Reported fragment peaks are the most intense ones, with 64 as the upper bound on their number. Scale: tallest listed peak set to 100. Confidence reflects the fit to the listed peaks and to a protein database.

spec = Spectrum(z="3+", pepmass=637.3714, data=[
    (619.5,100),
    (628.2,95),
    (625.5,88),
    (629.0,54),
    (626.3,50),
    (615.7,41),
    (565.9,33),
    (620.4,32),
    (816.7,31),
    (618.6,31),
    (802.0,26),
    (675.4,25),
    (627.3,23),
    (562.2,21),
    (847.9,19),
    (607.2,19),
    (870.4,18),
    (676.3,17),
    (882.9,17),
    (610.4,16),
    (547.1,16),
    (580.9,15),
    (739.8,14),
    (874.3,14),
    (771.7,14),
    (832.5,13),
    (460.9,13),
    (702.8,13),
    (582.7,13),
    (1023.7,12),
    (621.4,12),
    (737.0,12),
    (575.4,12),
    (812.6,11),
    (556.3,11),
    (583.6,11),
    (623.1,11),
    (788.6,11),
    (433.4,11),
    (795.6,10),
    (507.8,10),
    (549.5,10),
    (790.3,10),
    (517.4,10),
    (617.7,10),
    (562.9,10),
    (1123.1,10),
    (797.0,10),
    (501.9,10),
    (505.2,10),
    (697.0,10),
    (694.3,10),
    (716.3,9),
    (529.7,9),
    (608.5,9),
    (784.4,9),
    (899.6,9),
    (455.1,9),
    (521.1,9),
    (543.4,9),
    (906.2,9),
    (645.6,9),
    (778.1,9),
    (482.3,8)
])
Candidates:
* QALLQLGALDVLLETANK | probable, 90%
Theoretical neutral mass: 1909.0884 Da
Precursor mass error: +2.1 ppm
Cleavages seen: 4 of 17
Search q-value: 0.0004
Neutral mass: 1909.092 Da
Assigned peaks:
433.4	y4
455.1	b9²⁺
501.9	y9²⁺
562.2	y5 or b11²⁺
618.6	b12²⁺
675.4	y6
788.6	y7
816.7	b16-H2O²⁺

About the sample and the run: Sample origin: Selaginella moellendorffii. Sample details: run type: fraction series; material: green tissue; extract: native protein extract, size exclusion chromatography; fraction: SEC fraction 05. The sample was digested using trypsin. Instrument = Orbitrap Fusion Lumos. Fragment masses are of low resolution, good to about 0.5 m/z.